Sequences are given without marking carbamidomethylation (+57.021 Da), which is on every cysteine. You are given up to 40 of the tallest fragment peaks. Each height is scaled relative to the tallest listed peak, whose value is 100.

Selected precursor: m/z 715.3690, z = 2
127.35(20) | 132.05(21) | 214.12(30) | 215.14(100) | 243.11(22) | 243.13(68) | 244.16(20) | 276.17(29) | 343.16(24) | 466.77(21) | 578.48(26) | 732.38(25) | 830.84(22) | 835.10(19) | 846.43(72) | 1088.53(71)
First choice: ELVNQNEEVVTR (fairly high)
PTMs: none
Calculated mass: 1428.7209 Da
Explained intensity: 71%
Protein's organism: Physcomitrium patens
Observed mass: 1428.723 Da
Order not shown by the fragments: E1-L2, N4-Q5, E7-V10, T11-R12
Ions assigned:
127.35(20) n/a | 132.05(21) n/a | 214.12(30) internal VN | 215.14(100) a2 | 243.11(22) internal NQ | 243.13(68) b2 | 244.16(20) n/a | 276.17(29) y2 | 343.16(24) n/a | 466.77(21) n/a | 578.48(26) n/a | 732.38(25) y6 | 830.84(22) n/a | 835.10(19) n/a | 846.43(72) y7 | 1088.53(71) y9

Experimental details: Sample species: Physcomitrium patens. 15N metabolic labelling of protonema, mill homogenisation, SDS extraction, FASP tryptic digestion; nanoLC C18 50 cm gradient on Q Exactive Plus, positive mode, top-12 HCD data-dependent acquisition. Recorded for this sample: material: protonema; treatment: high light; time: 1 h; mixed genotypes: wild type background (plastid roGFP2 sensor line) and gr1 knockout. Proteolysis was carried out with trypsin. The technique used to fragment the peptides was HCD.